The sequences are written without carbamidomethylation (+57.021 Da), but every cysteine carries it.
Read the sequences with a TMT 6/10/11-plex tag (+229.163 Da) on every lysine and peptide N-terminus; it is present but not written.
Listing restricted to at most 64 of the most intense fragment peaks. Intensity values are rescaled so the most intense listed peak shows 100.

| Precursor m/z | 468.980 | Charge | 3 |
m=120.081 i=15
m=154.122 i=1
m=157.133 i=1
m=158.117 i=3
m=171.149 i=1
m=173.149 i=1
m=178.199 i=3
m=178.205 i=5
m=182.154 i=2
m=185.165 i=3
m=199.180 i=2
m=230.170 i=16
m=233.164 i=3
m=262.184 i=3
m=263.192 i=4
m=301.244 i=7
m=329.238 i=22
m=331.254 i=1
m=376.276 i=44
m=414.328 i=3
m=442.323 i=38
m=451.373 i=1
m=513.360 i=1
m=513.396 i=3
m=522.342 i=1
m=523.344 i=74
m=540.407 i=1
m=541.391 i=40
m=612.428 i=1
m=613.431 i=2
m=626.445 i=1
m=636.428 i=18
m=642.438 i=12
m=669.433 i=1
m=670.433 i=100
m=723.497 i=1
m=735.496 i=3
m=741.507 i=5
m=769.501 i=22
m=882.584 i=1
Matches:
  VIVEVLFK, probability 99%
Mods: only the fixed ones
Formula: C63[13C]8H119N11[15N]2O15
Calculated mass: 1403.9158 Da
Intensity explained: 91%
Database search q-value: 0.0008
Protein's organism: Mus musculus
Observed mass: 1403.918 Da
Order taken from the database: none
Interpreted peaks: y1 = 376.276, y2 = 523.344, y3 = 636.428, y4 = 735.496, b1 = 329.238, b2 = 442.323, b3 = 541.391, b4 = 670.433, b5 = 769.501, b6 = 882.584, a1 = 301.244, a2 = 414.328, a3 = 513.396, a4 = 642.438, a5 = 741.507, imm F = 120.081, intact tag = 230.170

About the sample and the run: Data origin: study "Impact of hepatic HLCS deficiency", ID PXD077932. Species of origin: Mus musculus. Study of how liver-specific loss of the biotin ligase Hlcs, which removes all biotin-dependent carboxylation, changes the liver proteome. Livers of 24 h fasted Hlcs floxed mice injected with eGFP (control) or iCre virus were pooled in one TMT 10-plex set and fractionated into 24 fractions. The sample: run type: fraction series; material: liver; genotype: Hlcs floxed; time: 24 h fasted; tmt mix: eGFP-injected control and iCre-injected Hlcs liver knockout; fraction: 24. The peptides result from digestion with trypsin. MS instrument: Orbitrap Fusion Lumos | fragmentation: HCD.